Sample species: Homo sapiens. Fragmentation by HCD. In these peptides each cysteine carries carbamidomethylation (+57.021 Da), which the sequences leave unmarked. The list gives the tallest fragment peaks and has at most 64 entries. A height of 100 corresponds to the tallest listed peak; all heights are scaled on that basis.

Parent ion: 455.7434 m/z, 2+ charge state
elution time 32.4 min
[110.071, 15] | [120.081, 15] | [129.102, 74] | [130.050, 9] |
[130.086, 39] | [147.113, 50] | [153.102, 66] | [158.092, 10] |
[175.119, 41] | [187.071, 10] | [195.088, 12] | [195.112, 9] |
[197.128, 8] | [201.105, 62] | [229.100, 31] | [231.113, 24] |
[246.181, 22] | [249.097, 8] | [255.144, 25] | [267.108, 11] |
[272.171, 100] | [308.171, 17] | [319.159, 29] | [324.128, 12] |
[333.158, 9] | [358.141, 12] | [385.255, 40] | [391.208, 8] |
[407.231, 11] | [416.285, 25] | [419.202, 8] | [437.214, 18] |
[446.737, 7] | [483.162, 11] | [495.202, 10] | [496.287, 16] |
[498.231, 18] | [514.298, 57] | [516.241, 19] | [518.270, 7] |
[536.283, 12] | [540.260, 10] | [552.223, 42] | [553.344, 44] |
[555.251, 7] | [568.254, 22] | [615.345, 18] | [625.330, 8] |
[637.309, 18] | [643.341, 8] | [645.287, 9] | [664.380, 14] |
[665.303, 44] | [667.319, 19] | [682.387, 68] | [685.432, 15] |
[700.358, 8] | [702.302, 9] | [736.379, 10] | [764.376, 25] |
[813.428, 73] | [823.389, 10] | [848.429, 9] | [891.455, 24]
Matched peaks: 147.113 -> y1 +K, 246.181 -> y2 +V, 416.285 -> y4 +GI, 553.344 -> y5 +H, 682.387 -> y6 +E, 813.428 -> y7 +M, 229.100 -> b2 +PM, 358.141 -> b3 +E, 495.202 -> b4 +H, 552.223 -> b5 +G, 665.303 -> b6 +I, 333.158 -> b6²⁺, 764.376 -> b7 +V, 129.102 -> y1-H2O, 130.086 -> y1-NH3, 664.380 -> y6-H2O, 201.105 -> a2, 637.309 -> a6, 736.379 -> a7, 446.737 -> precursor-H2O²⁺, 308.171 -> int(HGI), 324.128 -> int(EHG), 437.214 -> int(EHGI), 110.071 -> Imm-H
Top candidate: PMEHGIVK
Estimated confidence: very high, 99%
Runners-up: none
Chemical formula: C40H67N11O11S
Monoisotopic mass: 909.4742 Da
Bonds covered: 7 of 7
Stretches of unproven order: none
Another precursor seems to contribute: EFKEEGEEIPR, 3+, precursor 454.89. Ions: 175.119 -> y1, 272.171 -> y2, 385.255 -> y3, 514.298 -> y4, 643.341 -> y5, 700.358 -> y6